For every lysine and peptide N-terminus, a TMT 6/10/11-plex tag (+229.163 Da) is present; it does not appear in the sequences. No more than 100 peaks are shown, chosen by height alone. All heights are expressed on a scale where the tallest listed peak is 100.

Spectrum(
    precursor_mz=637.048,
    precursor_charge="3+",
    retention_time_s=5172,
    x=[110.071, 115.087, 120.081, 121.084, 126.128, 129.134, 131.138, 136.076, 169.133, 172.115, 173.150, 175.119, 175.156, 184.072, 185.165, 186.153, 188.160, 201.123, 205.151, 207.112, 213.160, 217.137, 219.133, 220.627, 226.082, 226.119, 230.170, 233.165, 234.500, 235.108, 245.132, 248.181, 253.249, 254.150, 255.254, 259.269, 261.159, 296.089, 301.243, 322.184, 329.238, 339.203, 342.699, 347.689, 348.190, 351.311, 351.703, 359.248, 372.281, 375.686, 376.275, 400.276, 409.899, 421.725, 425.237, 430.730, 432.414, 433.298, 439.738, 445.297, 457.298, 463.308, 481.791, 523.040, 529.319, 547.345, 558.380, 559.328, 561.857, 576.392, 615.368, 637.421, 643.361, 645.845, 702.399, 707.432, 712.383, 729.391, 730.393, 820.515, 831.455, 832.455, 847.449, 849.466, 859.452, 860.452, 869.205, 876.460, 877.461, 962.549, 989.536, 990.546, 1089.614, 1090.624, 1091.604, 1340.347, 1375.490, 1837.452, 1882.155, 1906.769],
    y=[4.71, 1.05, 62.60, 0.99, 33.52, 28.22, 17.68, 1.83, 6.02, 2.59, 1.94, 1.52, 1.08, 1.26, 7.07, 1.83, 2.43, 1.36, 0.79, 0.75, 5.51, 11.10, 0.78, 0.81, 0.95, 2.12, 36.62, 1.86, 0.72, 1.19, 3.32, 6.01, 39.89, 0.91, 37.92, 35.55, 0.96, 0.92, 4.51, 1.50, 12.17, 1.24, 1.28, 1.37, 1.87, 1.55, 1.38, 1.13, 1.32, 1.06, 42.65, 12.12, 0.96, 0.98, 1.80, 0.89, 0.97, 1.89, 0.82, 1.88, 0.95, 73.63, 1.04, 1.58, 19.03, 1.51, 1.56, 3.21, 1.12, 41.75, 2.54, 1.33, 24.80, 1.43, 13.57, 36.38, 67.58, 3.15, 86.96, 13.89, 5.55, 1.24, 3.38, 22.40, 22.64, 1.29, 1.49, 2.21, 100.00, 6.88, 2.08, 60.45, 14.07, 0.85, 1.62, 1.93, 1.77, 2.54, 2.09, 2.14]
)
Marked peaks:
- y1, 376.275
- y2, 463.308
- y3, 576.392
- y4, 707.432
- y5, 820.515
- b1, 329.238
- b2, 400.276
- b3, 529.319
- b4, 643.361
- b5, 730.393
- b6, 877.461
- b7, 990.546
- b8, 1089.614
- y1-NH3, 359.248
- y2-H2O, 445.297
- y3-H2O, 558.380
- b5-H2O, 712.383
- b6-H2O, 859.452
- a1, 301.243
- a2, 372.281
- a4, 615.368
- a5, 702.399
- a6, 849.466
- a7, 962.549
- internal LV-CO, 185.165
- internal LS, 201.123
- internal SF-CO, 207.112
- internal LV, 213.160
- internal IM-CO, 217.137
- internal FL-CO, 233.165
- internal SF, 235.108
- internal IM, 245.132
- internal FL, 261.159
- internal SFL, 348.190
- F immonium, 120.081
- intact tag, 230.170
- reporter, 126.128
- reporter, 129.134
- reporter, 131.138
- F immonium M+1, 121.084
- b6-H2O M+1, 860.452
- b8 M+1, 1090.624
Best candidate: VAENSFLVIMLSK
Confidence: confident
Alternatives: none
Modifications: only the fixed ones
Formula: C82[13C]8H151N17[15N]2O23S
Matched intensity: 81%
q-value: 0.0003
Residues the ladder does not order: none

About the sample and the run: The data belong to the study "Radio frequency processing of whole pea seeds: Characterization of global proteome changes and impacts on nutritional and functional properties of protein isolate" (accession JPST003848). Origin (species): Lathyrus oleraceus subsp. oleraceus. The sample: material: seed protein isolate. Digestion of the proteins employed trypsin. Tandem mass spectra were obtained on Q Exactive.